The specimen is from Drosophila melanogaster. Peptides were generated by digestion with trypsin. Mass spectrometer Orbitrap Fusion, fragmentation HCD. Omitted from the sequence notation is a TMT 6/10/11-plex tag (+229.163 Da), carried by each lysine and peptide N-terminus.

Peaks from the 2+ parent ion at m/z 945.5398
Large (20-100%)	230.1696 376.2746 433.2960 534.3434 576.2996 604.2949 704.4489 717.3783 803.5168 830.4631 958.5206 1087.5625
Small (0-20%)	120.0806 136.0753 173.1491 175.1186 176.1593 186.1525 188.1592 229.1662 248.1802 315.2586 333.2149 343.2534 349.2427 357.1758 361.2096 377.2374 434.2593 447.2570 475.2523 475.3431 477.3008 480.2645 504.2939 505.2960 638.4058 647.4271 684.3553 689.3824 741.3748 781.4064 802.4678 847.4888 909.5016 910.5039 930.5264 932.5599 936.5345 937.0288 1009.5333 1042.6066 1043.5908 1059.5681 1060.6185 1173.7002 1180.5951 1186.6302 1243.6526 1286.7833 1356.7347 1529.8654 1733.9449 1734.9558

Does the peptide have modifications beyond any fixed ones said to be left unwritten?
No modifications to list.

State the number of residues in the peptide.
Length: 13 residues.

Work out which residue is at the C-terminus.
K, that is, lysine.

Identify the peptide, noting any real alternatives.
MNELLQEVGLTGK
Chance of being right: 0.99

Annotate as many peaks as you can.
230.1696 = cleaved tag | 333.2149 = a1 | 357.1758 = int NEL | 361.2096 = b1 | 376.2746 = y1 | 433.2960 = y2 | 447.2570 = a2 | 475.2523 = b2 | 534.3434 = y3 | 576.2996 = a3 | 604.2949 = b3 | 647.4271 = y4 | 689.3824 = a4 | 704.4489 = y5 | 717.3783 = b4 | 802.4678 = a5 | 803.5168 = y6 | 830.4631 = b5 | 930.5264 = a6 | 932.5599 = y7 | 936.5345 = p-H2O++ | 937.0288 = p-NH3++ | 958.5206 = b6 | 1042.6066 = y8-H2O | 1043.5908 = y8-NH3 | 1059.5681 = a7 | 1060.6185 = y8 | 1087.5625 = b7 | 1173.7002 = y9 | 1186.6302 = b8 | 1243.6526 = b9 | 1286.7833 = y10 | 1356.7347 = b10 | 1529.8654 = y12

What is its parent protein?
AT20832p (CG16898, Q8T8W7), residues 100 to 112; the same sequence is also encoded elsewhere (other genes: 1).

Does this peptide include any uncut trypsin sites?
Count: 0.

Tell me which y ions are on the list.
y1, y2, y3, y4, y5, y6, y7, y8, y9, y10 and y12.

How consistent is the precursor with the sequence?
Error in ppm: -2.5 (calculated m/z 945.5422).